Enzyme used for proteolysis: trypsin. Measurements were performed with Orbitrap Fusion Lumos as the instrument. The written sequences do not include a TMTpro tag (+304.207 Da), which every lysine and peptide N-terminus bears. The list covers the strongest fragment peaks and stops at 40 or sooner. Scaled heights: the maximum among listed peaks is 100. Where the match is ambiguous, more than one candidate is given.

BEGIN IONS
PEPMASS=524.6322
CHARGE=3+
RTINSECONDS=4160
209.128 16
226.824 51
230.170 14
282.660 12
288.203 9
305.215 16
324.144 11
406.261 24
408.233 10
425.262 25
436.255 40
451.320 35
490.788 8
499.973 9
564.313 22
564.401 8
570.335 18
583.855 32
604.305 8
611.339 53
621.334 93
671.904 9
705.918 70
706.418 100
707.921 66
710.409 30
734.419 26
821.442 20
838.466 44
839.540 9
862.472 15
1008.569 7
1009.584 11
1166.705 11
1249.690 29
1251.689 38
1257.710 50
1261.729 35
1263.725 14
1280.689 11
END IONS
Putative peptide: MQGIQVWHLR, probability 99%
Elemental formula: C65[13C]7H115N19[15N]2O16S | Mass error: +1.3 ppm | Bonds covered: 8 of 9
Assignments: [(288.203, "y2"), (305.215, "cleaved tag"), (408.233, "y3-NH3"), (425.262, "y3"), (436.255, "b1"), (564.313, "b2"), (604.305, "b3-NH3"), (611.339, "y4"), (621.334, "b3"), (706.418, "a4"), (710.409, "y5"), (734.419, "b4"), (821.442, "y6-NH3"), (838.466, "y6"), (862.472, "b5"), (1008.569, "y8")]